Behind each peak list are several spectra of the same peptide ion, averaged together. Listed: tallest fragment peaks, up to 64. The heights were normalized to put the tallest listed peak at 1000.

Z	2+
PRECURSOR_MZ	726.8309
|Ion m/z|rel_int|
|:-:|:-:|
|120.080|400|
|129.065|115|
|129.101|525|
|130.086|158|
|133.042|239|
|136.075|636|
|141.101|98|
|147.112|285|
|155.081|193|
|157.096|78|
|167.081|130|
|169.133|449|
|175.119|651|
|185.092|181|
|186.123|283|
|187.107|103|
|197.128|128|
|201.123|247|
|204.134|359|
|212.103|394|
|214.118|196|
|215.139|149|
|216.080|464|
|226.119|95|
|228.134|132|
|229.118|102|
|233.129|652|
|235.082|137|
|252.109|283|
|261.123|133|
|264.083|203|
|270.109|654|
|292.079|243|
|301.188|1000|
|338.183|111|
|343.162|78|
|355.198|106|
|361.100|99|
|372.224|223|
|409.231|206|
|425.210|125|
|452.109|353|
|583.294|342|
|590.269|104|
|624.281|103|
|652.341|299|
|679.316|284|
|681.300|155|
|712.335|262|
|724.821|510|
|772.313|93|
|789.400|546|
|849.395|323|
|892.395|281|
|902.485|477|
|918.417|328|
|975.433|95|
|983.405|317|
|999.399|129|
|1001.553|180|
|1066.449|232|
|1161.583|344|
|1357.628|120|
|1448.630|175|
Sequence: C[+57.0215]MC[+57.0215]VLHNLSYR
ID confidence: 99%
Explained intensity: 26%; Cleavages seen: 8 of 10; From protein: Plakophilin-1 (PKP1, Q13835); Location: 475-485; Residues whose order the peaks leave open: C1-M2, N7-L8
Peaks accounted for: a1 = 133.042; imm Y = 136.075; y1 = 175.119; a2 = 264.083; b2 = 292.079; y2 = 338.183; y3 = 425.210; b3 = 452.109; y5 = 652.341; y6 = 789.400; y7 = 902.485; y8 = 1001.553; y9 = 1161.583

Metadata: Sample organism: Homo sapiens. Note that fragmentation was by HCD.